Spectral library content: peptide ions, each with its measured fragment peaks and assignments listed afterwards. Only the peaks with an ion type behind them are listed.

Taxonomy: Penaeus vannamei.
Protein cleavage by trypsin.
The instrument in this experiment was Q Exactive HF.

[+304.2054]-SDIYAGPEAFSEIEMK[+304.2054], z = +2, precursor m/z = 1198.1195
* 136.08,1197 (immonium Y)
* 392.24,1670 (b(1))
* 451.31,3963 (y(1))
* 507.27,10000 (b(2))
* 582.35,1936 (y(2))
* 592.36,823 (a(3))
* 620.35,4196 (b(3))
* 711.40,1217 (y(3))
* 755.42,951 (a(4))
* 783.41,3988 (b(4))
* 824.48,826 (y(4))
* 854.45,3514 (b(5))
* 911.47,1921 (b(6))
* 1040.56,808 (y(6))
* 1137.57,852 (b(8))
* 1208.61,976 (b(9))
* 1541.77,1075 (y(11))
* 1612.81,684 (y(12))
Estimated probability: 99%

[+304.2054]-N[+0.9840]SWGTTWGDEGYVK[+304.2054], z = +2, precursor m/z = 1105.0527
* 136.08,1321 (immonium Y)
* 159.09,679 (immonium W)
* 420.24,10000 (b(1))
* 451.32,5319 (y(1))
* 507.27,1481 (b(2))
* 550.38,1381 (y(2))
* 693.35,631 (b(3))
* 770.47,924 (y(4))
* 851.42,745 (b(5))
* 899.52,891 (y(5))
* 952.47,759 (b(6))
* 1071.56,868 (y(7))
* 1310.59,695 (b(9))
* 1789.89,741 (y(13))
Estimated probability: 99%

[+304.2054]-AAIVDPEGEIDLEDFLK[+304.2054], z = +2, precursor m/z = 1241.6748
* 376.25,4956 (b(1))
* 447.28,6406 (b(2))
* 451.31,3923 (y(1))
* 532.37,1309 (a(3))
* 560.37,5811 (b(3))
* 564.40,803 (y(2))
* 659.44,2773 (b(4))
* 711.47,2097 (y(3))
* 774.46,10000 (b(5))
* 1708.90,2184 (y(12))
Estimated probability: 99%

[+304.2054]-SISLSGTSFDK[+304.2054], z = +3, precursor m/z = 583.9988
* 392.24,2557 (b(1))
* 451.31,10000 (y(1))
* 505.32,2428 (b(2))
* 566.34,6987 (y(2))
* 574.35,4050 (b(3)-H2O)
* 592.36,5106 (b(3))
* 705.44,2230 (b(4))
* 713.41,3011 (y(3))
* 800.45,1718 (y(4))
Estimated probability: 99%